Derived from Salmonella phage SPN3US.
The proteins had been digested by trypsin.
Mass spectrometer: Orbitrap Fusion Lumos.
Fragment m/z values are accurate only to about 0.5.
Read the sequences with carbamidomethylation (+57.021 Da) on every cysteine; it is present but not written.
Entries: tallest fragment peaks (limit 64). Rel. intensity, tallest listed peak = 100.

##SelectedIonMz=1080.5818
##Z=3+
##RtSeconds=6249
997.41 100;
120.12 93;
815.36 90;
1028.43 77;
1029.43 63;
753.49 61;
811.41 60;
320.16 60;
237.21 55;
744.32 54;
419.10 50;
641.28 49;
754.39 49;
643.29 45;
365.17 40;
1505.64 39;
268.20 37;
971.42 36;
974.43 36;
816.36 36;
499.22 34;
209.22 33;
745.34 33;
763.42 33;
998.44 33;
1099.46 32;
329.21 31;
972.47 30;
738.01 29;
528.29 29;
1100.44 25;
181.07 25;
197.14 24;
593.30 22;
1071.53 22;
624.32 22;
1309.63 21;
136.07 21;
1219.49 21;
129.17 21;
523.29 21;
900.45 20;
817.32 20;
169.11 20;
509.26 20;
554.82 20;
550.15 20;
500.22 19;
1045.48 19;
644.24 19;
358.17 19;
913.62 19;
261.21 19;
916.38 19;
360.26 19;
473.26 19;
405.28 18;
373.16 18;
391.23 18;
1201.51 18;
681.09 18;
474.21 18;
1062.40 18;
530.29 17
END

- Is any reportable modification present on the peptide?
  No modification to report.

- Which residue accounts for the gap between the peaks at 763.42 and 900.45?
  The gap comes to 137.03. The residue that fits is histidine (H), residue mass 137.06.

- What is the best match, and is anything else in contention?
  VHQYLLGYASDLNFLPVALQPHGIGFLEK 99%

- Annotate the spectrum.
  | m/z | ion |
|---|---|
| 120.12 | Imm-F |
| 129.17 | y1-H2O |
| 136.07 | Imm-Y |
| 209.22 | a2 |
| 237.21 | b2 |
| 365.17 | b3 |
| 499.22 | y9(2+) |
| 523.29 | b9(2+) |
| 528.29 | b4 |
| 593.30 | y5 |
| 624.32 | b5-NH3 or b11(2+) |
| 641.28 | b5 |
| 681.09 | b12(2+) |
| 738.01 | b13(2+) |
| 753.49 | y14(2+) |
| 763.42 | y7 |
| 811.41 | b7 or b14(2+) |
| 900.45 | y8 |
| 916.38 | b16(2+) |
| 974.43 | b8 |
| 997.41 | y9 or y18(2+) |
| 1045.48 | b9 |
| 1309.63 | y12 |

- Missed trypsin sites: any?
  There are none.

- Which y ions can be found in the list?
  y5, y7, y8, y9, y12 and y14.

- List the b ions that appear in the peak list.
  b2, b3, b4, b5, b8, b9, b12, b13 and b16.